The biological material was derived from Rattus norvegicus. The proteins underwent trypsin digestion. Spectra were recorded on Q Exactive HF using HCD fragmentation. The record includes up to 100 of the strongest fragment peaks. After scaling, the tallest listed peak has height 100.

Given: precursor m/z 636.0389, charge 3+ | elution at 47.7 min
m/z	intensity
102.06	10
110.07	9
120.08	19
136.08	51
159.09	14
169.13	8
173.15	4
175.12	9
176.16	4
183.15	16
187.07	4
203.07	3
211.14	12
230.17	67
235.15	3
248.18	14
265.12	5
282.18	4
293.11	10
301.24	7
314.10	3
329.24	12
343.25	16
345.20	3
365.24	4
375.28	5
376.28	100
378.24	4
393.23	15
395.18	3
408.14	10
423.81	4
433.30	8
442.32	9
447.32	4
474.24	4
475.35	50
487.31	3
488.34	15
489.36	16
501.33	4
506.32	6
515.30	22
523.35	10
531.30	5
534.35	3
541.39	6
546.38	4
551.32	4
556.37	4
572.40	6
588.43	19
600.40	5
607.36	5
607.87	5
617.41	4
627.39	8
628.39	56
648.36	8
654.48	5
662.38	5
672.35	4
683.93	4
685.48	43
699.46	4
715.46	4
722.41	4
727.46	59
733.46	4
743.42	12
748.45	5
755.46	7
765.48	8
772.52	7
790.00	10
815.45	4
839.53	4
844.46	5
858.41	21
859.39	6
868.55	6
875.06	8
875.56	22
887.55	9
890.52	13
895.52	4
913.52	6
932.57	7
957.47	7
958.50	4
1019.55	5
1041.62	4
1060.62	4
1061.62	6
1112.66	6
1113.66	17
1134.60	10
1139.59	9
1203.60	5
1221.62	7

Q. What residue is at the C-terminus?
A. That is lysine (K).

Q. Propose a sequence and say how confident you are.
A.
#1 (+229.16)-DGLIVYEDSPLVK(+229.16) (99%)

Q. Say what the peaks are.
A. {"102.06": "Imm-E", "136.08": "Imm-Y", "183.15": "PL-CO internal", "203.07": "DS internal", "211.14": "PL internal", "230.17": "intact tag", "265.12": "YE-CO internal", "293.11": "YE internal", "343.25": "y4^2", "345.20": "b1", "376.28": "y1", "408.14": "YED internal", "475.35": "y2", "487.31": "a3", "515.30": "b3", "588.43": "y3", "628.39": "b4", "685.48": "y4", "699.46": "a5", "727.46": "b5", "772.52": "y5", "887.55": "y6", "890.52": "b6", "1019.55": "b7", "1134.60": "b8", "1203.60": "b9-H2O", "1221.62": "b9"}

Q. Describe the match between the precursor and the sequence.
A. m/z (calc) = 636.0361; error = +4.4 ppm.

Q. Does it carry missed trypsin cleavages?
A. Count: 0.

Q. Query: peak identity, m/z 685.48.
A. What appears at m/z 685.48 is y4, namely the last 4 residues (PLVK), charge 1+.